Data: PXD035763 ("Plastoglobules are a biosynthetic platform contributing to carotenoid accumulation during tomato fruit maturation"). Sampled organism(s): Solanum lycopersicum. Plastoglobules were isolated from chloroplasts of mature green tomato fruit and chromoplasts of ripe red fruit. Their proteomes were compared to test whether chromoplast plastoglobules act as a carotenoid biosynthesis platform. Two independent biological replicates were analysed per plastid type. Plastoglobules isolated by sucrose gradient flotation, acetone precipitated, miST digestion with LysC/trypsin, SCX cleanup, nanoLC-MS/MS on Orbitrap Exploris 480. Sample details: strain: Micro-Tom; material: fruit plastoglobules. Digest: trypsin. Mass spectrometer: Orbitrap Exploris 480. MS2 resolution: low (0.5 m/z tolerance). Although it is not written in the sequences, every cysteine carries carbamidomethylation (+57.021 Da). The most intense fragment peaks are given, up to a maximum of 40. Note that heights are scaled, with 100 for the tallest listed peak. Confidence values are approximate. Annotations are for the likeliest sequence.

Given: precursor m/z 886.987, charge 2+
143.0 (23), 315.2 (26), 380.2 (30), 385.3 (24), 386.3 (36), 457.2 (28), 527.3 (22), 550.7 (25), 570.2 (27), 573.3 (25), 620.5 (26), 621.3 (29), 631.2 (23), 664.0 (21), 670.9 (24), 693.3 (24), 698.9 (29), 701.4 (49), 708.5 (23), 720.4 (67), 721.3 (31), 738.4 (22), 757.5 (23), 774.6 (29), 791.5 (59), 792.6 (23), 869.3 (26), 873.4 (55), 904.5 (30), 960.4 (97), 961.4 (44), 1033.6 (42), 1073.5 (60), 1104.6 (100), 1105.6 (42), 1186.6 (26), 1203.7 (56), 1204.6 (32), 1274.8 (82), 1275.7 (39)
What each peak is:
385.3 → y3 +PIR
720.4 → y6 +PTH
791.5 → y7 +A
904.5 → y8 +L
1033.6 → y9 +E
1104.6 → y10 +A
1203.7 → y11 +V
1274.8 → y12 +A
143.0 → b2 +AA
386.3 → b4 +QD
570.2 → b6 +IA
869.3 → b9 +VAE
1186.6 → y11-NH3
721.3 → y6 13C
792.6 → y7 13C
1105.6 → y10 13C
1204.6 → y11 13C
1275.7 → y12 13C
Rank 1: AAQDIAVAELAPTHPIR - almost certain, 99%
PTMs: none; Formula: C78H129N23O24; Theoretical neutral mass: 1771.9581 Da; Backbone bonds with an ion: 10 of 16; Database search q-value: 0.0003; Taxon: Solanum lycopersicum; Observed mass: 1771.959 Da; Stretches of unproven order: Q3-D4, P12-H14, P15-R17